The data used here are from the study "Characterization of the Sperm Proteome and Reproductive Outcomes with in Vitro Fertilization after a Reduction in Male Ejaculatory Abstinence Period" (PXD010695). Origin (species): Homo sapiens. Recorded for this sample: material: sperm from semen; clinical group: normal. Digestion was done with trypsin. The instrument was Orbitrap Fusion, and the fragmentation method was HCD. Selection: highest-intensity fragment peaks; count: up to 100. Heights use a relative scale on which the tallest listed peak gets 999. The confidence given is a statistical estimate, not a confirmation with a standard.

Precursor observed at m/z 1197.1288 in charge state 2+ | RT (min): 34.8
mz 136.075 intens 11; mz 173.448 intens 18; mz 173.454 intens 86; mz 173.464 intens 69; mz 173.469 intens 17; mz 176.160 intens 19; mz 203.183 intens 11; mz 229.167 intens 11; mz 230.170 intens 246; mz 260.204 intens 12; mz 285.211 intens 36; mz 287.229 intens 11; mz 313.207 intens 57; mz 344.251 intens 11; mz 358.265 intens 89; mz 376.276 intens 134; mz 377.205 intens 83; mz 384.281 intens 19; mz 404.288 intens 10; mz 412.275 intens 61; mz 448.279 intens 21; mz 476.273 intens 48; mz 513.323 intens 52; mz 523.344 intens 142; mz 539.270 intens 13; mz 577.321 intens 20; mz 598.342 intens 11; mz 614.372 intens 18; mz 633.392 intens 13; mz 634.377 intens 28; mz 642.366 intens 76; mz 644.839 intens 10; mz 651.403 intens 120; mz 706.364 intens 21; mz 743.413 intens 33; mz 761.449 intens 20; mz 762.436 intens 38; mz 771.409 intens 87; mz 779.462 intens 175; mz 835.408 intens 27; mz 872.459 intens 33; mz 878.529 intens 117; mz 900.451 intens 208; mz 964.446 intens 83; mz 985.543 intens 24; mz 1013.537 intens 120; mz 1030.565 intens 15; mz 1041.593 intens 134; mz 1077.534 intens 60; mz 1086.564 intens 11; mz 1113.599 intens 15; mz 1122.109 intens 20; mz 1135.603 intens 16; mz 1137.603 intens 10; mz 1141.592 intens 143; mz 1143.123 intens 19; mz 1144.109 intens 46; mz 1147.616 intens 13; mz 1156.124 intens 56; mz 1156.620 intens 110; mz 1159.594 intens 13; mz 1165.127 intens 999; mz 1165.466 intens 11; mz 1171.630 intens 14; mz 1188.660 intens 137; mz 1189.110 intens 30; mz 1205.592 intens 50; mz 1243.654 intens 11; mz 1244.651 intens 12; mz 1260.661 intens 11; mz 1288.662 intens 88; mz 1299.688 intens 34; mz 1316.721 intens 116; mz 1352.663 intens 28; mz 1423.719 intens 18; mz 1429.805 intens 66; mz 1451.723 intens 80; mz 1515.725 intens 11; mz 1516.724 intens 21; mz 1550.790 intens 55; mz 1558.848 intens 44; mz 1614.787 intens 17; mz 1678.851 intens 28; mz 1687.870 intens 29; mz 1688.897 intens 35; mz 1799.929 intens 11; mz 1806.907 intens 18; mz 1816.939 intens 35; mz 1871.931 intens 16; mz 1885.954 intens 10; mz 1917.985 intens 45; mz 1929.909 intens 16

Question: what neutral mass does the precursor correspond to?
2392.243 Da = 2 × (m/z − 1.00728).

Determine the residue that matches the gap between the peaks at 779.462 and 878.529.
That is a gap of 99.067, so it matches valine (V) (residue mass 99.068).

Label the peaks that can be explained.
y1+ 376.276
y2+ 523.344
y3+ 651.403
y4+ 779.462
y5+ 878.529
y6+ 1041.593
y7+ 1188.660
y8+ 1316.721
y9+ 1429.805
y10+ 1558.848
y12+ 1816.939
y13+ 1917.985
b1+ 377.205
b2+ 476.273
b3+ 577.321
b4+ 706.364
b5+ 835.408
b6+ 964.446
b7+ 1077.534
b8+ 1205.592
b9+ 1352.663
b10+ 1515.725
b11+ 1614.787
y1-H2O+ 358.265
y3-H2O+ 633.392
y3-NH3+ 634.377
y4-H2O+ 761.449
y4-NH3+ 762.436
y7-NH3+ 1171.630
y8-NH3+ 1299.688
y10-NH3++ 771.409
y12-NH3++ 900.451
b2-CH4SO+ 412.275
b3-CH4SO+ 513.323
b4-CH4SO+ 642.366
b7-CH4SO+ 1013.537
b8-CH4SO+ 1141.592
b9-CH4SO+ 1288.662
b10-CH4SO+ 1451.723
b11-CH4SO+ 1550.790
b12-CH4SO+ 1678.851
b13-CH4SO+ 1806.907
a2+ 448.279
parent-CH4SO++ 1165.127
immonium Y 136.075
tag ion 230.170
b10+ M+1 1516.724

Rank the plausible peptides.
(+229.16)-M(+15.99)VTEEEIQFYVQQFK(+229.16) (near certain, 99%)

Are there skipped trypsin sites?
No site was missed.

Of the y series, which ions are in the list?
y1, y2, y3, y4, y5, y6, y7, y8, y9, y10, y12 and y13.

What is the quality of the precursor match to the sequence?
The error is +1.7 ppm relative to the theoretical m/z of 1197.1268.